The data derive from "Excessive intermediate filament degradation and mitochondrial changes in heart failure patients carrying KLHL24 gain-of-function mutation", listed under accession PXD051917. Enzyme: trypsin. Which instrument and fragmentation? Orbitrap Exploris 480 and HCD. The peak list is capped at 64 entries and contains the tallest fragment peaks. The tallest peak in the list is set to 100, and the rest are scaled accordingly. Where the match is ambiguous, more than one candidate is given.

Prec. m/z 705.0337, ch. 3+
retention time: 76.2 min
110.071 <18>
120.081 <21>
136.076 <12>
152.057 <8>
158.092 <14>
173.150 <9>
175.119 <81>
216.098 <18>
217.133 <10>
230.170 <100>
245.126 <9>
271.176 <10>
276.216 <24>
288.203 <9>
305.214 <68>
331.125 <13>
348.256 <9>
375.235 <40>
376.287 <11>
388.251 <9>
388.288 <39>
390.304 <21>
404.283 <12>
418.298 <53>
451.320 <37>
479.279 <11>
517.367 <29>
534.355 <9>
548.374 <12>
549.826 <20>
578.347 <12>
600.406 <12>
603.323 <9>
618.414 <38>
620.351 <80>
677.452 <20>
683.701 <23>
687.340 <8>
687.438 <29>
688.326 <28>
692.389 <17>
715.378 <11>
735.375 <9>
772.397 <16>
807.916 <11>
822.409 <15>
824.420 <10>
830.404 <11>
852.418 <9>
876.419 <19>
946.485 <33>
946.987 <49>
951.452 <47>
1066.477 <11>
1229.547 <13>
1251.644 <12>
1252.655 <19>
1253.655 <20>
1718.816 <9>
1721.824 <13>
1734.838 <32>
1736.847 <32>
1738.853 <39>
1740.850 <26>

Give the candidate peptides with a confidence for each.
[TMTpro]-M[Oxidation]K[TMTpro]YDESDNAFIR
Posterior probability: 99%
Alternative assignments: none

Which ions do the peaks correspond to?
ion	m/z
y1	175.12
y2	288.20
y5	620.35
y6	735.38
y7	822.41
y8	951.45
y9	1066.48
y10	1229.55
y1-NH3	158.09
y2-NH3	271.18
y5-NH3	603.32
prec-CH4SO³⁺	683.70
Imm-F	120.08
Imm-Y	136.08
tag ion	305.21